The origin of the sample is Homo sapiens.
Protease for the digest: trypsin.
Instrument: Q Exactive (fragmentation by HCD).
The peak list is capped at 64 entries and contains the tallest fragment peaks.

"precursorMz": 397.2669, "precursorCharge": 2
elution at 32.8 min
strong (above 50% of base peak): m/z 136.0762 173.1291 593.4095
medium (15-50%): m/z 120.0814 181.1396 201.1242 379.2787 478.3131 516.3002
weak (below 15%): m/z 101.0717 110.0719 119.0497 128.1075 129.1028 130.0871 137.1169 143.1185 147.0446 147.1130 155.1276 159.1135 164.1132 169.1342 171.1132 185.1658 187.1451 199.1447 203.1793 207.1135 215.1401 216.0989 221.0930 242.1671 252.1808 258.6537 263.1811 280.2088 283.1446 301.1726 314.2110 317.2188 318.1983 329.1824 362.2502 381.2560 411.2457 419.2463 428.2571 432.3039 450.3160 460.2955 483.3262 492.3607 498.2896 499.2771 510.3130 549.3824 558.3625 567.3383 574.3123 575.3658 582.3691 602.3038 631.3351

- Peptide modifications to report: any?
  Yes, modified as follows: a heavy SILAC label on R7.

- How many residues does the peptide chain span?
  Peptide length = 7 residues.

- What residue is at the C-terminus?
  R, that is, arginine.

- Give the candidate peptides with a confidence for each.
  TVTIVVR[Label:13C(6)] (confidence 0.99)

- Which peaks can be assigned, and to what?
  164.11 = y1-NH3, 173.13 = a2, 181.14 = y1, 187.15 = int TI-CO, 199.14 = int VV, 201.12 = b2, 215.14 = int TI, 263.18 = y2-NH3, 280.21 = y2, 314.21 = int VTI, 362.25 = y3-NH3, 379.28 = y3, 492.36 = y4, 593.41 = y5

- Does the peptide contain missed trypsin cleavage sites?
  Zero.